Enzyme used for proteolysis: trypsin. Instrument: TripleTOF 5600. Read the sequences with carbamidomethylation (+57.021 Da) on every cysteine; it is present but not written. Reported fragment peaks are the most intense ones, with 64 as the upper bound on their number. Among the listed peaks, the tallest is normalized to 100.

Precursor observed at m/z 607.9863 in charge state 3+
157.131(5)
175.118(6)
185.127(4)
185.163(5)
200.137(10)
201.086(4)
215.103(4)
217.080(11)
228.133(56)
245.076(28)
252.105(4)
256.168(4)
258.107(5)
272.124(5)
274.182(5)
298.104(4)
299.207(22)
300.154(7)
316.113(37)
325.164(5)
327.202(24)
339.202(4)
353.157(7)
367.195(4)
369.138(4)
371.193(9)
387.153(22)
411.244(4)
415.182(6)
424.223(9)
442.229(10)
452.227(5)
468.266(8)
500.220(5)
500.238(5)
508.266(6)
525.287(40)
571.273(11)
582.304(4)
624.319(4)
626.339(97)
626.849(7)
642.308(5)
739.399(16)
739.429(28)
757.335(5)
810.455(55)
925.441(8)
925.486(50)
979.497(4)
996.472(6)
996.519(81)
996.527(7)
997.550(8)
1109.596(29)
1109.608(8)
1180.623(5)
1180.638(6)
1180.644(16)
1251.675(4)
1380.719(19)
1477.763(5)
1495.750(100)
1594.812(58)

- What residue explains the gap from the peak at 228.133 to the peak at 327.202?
  The gap comes to 99.069. The residue that fits is valine (V), residue mass 99.068.

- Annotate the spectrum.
  175.118 = y1; 185.127 = internal AL; 200.137 = a3; 201.086 = internal EA; 215.103 = internal VD; 217.080 = internal DE-CO; 228.133 = b3; 245.076 = internal DE; 258.107 = internal ADA; 272.124 = internal EAA; 274.182 = y2; 298.104 = internal DEA-H2O; 299.207 = a4; 300.154 = internal LAD; 316.113 = internal DEA; 327.202 = b4; 353.157 = internal TGGH; 371.193 = internal ALAD; 387.153 = internal DEAA; 411.244 = y3; 415.182 = internal VDEA; 424.223 = b5-H2O; 442.229 = b5; 468.266 = y4; 508.266 = y5-NH3; 525.287 = y5; 571.273 = b6; 582.304 = y12-NH3^2; 626.339 = y6; 642.308 = b7; 739.429 = y7; 810.455 = y8; 925.486 = y9; 979.497 = y10-NH3; 996.519 = y10; 1109.608 = y11; 1180.644 = y12; 1251.675 = y13; 1380.719 = y14; 1495.750 = y15; 1594.812 = y16

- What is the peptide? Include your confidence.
  GGLVDEAALADAITGGHVR
Conf.: secure, 99%

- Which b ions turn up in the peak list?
  b3, b4, b5, b6 and b7.

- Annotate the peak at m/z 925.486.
  Identity of m/z 925.486: y9 - the last 9 residues (DAITGGHVR), charge 1+.

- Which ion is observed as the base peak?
  Peak at m/z 1495.750, assigned y15: the last 15 residues (DEAALADAITGGHVR), charge 1+.